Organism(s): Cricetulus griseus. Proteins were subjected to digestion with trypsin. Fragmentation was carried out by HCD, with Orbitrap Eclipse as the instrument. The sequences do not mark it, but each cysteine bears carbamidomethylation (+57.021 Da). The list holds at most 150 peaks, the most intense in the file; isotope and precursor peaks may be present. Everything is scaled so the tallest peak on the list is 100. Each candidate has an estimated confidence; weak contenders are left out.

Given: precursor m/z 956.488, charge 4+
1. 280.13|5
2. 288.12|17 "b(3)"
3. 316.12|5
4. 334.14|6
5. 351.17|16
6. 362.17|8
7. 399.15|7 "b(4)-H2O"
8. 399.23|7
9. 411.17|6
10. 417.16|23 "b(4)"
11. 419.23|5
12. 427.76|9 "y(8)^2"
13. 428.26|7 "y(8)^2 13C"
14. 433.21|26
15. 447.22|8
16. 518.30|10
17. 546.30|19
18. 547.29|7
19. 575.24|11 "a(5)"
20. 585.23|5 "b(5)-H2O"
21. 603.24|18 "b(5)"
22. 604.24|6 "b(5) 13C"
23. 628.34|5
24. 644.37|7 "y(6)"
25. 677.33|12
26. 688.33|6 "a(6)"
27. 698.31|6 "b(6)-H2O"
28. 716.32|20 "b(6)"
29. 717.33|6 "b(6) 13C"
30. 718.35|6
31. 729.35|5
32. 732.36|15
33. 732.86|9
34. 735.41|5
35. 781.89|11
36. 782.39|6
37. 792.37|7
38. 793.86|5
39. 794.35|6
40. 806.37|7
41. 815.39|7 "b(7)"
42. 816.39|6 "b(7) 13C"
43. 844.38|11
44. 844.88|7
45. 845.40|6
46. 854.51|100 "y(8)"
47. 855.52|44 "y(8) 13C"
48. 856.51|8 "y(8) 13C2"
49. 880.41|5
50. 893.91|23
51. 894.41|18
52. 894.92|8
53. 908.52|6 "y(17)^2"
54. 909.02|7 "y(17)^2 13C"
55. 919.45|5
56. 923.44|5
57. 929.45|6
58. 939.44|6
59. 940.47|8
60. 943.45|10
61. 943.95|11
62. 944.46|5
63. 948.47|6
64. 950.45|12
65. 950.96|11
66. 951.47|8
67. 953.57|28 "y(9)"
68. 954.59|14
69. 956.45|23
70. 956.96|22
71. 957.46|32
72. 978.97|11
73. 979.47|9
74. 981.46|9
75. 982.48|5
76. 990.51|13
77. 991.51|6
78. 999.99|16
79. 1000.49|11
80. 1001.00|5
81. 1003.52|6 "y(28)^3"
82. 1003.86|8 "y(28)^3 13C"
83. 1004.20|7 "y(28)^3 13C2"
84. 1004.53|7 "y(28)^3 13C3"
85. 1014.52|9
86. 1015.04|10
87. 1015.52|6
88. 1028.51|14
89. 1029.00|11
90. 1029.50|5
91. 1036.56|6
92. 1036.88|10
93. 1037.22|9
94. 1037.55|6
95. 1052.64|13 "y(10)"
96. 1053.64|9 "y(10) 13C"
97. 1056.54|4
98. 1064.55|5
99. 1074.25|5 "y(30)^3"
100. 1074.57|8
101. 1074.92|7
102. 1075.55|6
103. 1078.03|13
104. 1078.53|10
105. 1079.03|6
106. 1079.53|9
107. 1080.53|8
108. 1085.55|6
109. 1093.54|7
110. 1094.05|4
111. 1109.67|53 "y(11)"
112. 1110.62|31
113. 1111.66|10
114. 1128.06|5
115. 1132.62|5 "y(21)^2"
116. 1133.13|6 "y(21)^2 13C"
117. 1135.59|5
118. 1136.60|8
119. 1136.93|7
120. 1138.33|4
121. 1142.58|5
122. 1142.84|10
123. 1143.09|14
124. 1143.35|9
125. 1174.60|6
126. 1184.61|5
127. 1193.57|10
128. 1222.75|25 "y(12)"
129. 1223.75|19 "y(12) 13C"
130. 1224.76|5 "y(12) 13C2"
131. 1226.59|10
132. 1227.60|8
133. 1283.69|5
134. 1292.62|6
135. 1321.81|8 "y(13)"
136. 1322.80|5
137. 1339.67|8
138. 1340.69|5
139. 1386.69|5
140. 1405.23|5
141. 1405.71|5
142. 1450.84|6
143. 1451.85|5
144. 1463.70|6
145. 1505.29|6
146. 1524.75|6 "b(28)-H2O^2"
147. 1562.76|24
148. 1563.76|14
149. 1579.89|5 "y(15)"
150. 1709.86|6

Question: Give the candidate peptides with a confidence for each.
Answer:
- TGEEWLVTVQDTEAHVPDVHEEVLGVVPITTLGPR	99%

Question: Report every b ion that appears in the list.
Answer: b3, b4, b5, b6 and b7.